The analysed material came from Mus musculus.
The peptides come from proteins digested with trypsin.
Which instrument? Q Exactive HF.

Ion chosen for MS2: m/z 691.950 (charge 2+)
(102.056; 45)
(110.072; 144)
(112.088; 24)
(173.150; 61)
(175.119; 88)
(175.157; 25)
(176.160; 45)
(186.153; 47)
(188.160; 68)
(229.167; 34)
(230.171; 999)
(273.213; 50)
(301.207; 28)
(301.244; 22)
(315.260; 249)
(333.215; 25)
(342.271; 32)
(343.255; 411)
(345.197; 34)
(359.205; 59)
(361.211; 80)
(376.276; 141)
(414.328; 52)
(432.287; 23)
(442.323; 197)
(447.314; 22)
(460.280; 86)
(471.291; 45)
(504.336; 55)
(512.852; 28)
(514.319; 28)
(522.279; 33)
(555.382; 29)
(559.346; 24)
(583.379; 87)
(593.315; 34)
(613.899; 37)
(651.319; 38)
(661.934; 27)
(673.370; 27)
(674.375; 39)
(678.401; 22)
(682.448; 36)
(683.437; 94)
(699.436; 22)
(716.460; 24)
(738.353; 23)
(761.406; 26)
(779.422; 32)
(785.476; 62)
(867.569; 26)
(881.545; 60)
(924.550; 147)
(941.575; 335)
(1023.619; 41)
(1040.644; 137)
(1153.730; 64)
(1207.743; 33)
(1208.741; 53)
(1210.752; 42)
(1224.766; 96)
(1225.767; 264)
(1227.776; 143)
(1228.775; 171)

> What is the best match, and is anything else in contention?
(tmt)-IVPQK(tmt)PSR, 98%

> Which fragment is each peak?
112.088 Imm-R-NH3; 175.119 y1; 230.171 tag ion; 315.260 a1; 343.255 b1; 359.205 y3; 414.328 a2; 442.323 b2; 471.291 y6(2+); 504.336 b5-NH3(2+); 512.852 b5(2+); 583.379 int PQK(tmt); 682.448 int VPQK(tmt); 683.437 prec-NH3(2+); 699.436 y4-NH3; 716.460 y4; 924.550 y6-NH3; 941.575 y6; 1023.619 y7-NH3; 1040.644 y7

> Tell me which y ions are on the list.
y1, y3, y4, y6 and y7.